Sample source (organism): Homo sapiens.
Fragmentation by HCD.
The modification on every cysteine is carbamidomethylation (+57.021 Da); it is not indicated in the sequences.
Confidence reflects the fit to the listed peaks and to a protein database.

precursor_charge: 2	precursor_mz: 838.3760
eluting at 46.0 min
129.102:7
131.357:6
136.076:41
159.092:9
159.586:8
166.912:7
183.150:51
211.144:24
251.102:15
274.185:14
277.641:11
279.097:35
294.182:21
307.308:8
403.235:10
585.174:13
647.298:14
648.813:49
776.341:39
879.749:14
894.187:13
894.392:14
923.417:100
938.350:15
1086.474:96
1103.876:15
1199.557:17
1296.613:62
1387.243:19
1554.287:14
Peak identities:
* 136.076 = immonium Y
* 183.150 = internal PL-CO
* 211.144 = internal PL
* 251.102 = a2+
* 274.185 = y2+
* 279.097 = b2+
* 403.235 = y3+
* 647.298 = y5+
* 648.813 = y10++
* 776.341 = y6+
* 923.417 = y7+
* 1086.474 = y8+
* 1199.557 = y9+
* 1296.613 = y10+
Call: YDTPLYFEEDEVR, near certain, 99%
Mods: none | Elemental formula: C76H106N16O27 | Monoisotopic mass: 1674.7413 Da | Error: -2.3 ppm | Matched intensity: 74% | Measured neutral mass: 1674.737 Da